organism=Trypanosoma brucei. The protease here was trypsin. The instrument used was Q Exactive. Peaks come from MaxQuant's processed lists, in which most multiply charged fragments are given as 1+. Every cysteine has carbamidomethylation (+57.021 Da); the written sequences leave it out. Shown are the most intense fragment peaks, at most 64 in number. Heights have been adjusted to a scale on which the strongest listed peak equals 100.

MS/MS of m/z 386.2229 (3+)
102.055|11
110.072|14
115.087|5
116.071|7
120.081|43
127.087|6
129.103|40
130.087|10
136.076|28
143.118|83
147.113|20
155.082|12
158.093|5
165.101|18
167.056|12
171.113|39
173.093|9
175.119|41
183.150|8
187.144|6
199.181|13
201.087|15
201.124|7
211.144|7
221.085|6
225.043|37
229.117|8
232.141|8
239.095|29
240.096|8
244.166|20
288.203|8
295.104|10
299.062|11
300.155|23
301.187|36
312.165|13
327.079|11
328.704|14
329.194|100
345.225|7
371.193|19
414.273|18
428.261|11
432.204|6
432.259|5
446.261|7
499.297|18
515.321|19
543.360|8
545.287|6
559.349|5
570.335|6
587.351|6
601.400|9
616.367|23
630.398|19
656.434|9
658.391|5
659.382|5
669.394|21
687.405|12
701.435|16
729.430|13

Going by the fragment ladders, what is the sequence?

Since the precursor at m/z 386.2229 has charge 3+, its neutral mass is 1155.647 Da.

y series read C-terminus first; origin at water plus a proton (19.018):
y1 147.113: +128.095 = K
y2 244.166: +97.053 = P
y3 301.187: +57.021 = G
y4 414.273: +113.086 = L/I
y5 515.321: +101.048 = T
y6 616.367: +101.046 = T
y7 687.405: +71.038 = A
Taking the last y ion from MH+ leaves 469.25 = a gap, not read here

b ions read from the N-terminal end; the starting point is a proton (1.007):
b2 171.113: +170.106 = a gap (could be A + V, or G + L/I, in either order)
b3 300.155: +129.042 = E
b4 371.193: +71.038 = A

Given the precursor mass, the b ion at 371.193 and the y ion at 687.405 break bonds that are 99.06 apart: V

Combined: <gap 170.106>EAVATTLGPK. These steps give only the mass of each gap. Mass does not tell L from I, so L stands for either.

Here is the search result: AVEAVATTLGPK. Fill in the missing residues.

170.106 = AV (calculated 170.106)
Total: 1155.650 Da calculated, 1155.647 Da from the precursor.

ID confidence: very high, 99%
Fragment assignments: 147.113 [y1+]; 244.166 [y2+]; 301.187 [y3+]; 414.273 [y4+]; 515.321 [y5+]; 616.367 [y6+]; 687.405 [y7+]; 171.113 [b2+]; 300.155 [b3+]; 371.193 [b4+]; 129.103 [y1-H2O+]; 130.087 [y1-NH3+]; 669.394 [y7-H2O+]; 143.118 [a2+]; 102.055 [E immonium]